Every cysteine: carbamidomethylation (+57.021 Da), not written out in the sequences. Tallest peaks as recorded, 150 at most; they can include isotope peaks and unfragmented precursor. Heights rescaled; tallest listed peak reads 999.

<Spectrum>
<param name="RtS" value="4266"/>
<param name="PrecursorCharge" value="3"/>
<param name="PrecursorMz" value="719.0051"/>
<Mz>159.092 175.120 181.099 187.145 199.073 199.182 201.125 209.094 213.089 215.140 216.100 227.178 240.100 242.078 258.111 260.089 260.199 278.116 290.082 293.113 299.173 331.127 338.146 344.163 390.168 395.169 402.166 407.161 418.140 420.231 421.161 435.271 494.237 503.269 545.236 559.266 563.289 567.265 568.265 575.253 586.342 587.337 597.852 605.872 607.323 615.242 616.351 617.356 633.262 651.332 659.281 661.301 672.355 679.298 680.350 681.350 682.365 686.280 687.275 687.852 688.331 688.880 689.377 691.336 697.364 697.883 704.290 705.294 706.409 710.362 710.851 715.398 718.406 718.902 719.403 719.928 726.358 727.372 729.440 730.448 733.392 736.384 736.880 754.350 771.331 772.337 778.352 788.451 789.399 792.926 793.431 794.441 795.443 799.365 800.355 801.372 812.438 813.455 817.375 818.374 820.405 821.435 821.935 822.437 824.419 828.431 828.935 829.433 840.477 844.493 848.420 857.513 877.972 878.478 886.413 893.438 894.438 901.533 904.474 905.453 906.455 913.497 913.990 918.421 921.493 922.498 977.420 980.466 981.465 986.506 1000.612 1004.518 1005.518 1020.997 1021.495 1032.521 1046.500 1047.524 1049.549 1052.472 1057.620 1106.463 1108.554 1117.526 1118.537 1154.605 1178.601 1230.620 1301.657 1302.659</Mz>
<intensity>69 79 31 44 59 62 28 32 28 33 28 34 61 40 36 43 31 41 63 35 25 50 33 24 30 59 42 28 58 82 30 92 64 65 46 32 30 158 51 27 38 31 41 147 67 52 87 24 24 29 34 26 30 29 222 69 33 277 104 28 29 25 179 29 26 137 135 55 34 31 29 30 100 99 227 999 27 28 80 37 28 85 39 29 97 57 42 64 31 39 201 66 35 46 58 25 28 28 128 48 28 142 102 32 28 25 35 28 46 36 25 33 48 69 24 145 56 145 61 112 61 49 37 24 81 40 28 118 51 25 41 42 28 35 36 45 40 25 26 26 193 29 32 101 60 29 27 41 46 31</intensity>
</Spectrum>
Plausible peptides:
1. EPYENAICEQQLIM[Oxidation]CIK: firm
Share of listed intensity explained: 28%
Bond coverage: 12 of 16
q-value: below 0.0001
Protein match: Receptor-interacting serine/threonine-protein kinase 1 (RIPK1, Q13546)
Location: 226-242
Taxon: Homo sapiens
Precursor neutral mass: 2153.993 Da
Residues whose order the peaks leave open: E1-Y3, E4-N5, I16-K17
Peak annotations:
209.094,b2-H2O
260.199,y2
299.173,NAI internal
390.168,b3
407.161,YEN internal
418.140,CEQ internal
420.231,y3
421.161,IM[Oxidation]C internal
503.269,y4-CH4SO
567.265,y4
568.265,y4 iso1
615.242,b5-H2O
616.351,y5-CH4SO
617.356,y5-CH4SO iso1
633.262,b5
661.301,y10-NH3++
680.350,y5
681.350,y5 iso1
686.280,b6-H2O
688.331,PYENAI internal
704.290,b6
705.294,b6 iso1
726.358,y11++
729.440,y6-CH4SO
730.448,y6-CH4SO iso1
793.431,y6
794.441,y6 iso1
795.443,y6 iso2
799.365,b7-H2O
800.355,b7-NH3
817.375,b7
818.374,b7 iso1
904.474,y7-NH3
921.493,y7
922.498,y7 iso1
977.420,b8
1032.521,y8-NH3
1049.549,y8
1106.463,b9
1178.601,y9

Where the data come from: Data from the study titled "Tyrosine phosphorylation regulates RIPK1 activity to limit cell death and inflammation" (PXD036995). Sample source (organism): Homo sapiens. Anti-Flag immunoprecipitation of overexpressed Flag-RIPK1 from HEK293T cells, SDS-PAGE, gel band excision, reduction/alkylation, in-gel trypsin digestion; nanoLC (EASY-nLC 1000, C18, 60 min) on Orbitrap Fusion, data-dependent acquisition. Proteins were subjected to digestion with trypsin. Recorded with HCD fragmentation (instrument: Orbitrap Fusion).